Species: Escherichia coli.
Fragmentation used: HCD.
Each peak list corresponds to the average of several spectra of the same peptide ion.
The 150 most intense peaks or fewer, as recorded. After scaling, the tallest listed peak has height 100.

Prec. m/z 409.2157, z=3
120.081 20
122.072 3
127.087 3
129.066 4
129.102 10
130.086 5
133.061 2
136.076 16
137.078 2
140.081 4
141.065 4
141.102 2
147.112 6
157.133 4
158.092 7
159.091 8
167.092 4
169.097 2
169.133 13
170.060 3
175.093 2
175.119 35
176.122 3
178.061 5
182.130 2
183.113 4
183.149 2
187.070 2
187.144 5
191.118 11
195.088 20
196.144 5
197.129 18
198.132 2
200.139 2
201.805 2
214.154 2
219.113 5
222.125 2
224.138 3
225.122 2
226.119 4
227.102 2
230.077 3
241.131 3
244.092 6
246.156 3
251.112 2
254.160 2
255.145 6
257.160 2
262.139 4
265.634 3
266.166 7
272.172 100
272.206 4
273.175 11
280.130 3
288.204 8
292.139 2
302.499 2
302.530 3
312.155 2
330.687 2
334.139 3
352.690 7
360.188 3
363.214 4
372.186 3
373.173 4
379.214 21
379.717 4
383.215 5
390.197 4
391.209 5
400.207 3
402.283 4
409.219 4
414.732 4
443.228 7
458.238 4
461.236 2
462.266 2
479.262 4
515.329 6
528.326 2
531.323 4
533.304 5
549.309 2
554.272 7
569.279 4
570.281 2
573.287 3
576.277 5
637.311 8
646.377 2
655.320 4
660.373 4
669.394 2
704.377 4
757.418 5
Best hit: GHPVYTIADPR [very high]
Calculated mass: 1224.6251 Da; Bond coverage: 8 of 10; From protein: 2-methylcitrate synthase (prpC, P31660); Residues: 273-283; Residues the ladder does not order: G1-H2, A8-D9
Marked peaks:
mz,ion
136.076,imm Y
137.078,imm Y 13C
158.092,y1-NH3
167.092,a2
175.119,y1
176.122,y1 13C
195.088,b2
254.160,y2-H2O
255.145,y2-NH3
272.172,y2
273.175,y2 13C
292.139,b3
360.188,int(PVY)
363.214,a4
391.209,b4
409.219,p+++
458.238,y4
461.236,int(PVYT)
554.272,b5
637.311,b6-H2O
655.320,b6